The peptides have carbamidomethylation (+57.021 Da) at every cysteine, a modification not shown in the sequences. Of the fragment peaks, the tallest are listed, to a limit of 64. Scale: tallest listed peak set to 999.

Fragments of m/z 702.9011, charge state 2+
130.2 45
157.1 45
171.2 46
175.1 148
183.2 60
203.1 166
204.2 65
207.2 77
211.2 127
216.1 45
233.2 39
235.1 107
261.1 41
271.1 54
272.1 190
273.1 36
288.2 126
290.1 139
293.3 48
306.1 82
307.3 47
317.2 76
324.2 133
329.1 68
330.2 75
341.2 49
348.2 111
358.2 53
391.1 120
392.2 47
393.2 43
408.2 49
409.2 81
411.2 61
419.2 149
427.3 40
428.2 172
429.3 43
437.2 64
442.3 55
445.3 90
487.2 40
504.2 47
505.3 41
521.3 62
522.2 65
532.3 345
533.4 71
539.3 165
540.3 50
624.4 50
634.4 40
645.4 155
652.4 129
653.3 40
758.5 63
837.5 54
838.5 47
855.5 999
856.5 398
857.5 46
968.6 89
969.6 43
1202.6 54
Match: MASFLPLISQLGK
Confidence in the match: 99%
PTMs: none
Mass error: +2.1 ppm
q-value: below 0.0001
Protein match: RNA helicase (Tery_3732, Q10Y86)
Protein positions: 404-416
Taxon: Trichodesmium erythraeum
Order not fixed by the main ion series: M1-A2, G12-K13
Peaks accounted for: {"175.1": "a2", "203.1": "b2", "204.2": "y2", "272.1": "b3-H2O", "290.1": "b3", "317.2": "y3", "409.2": "a4", "419.2": "b4-H2O", "427.3": "y4-H2O", "428.2": "y4-NH3 or y8^2", "437.2": "b4", "445.3": "y4", "522.2": "a5", "532.3": "y5", "533.4": "y5+i", "645.4": "y6", "758.5": "y7", "837.5": "y8-H2O", "855.5": "y8", "856.5": "y8+i", "968.6": "y9", "969.6": "y9+i", "1202.6": "y11"}

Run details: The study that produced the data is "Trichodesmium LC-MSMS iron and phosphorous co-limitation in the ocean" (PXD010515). Biological source: Trichodesmium erythraeum IMS101. Experimental condition: strain: IMS101. Peptides were produced with trypsin as the protease. Data were collected on Orbitrap Fusion. Fragment m/z values are accurate only to about 0.5.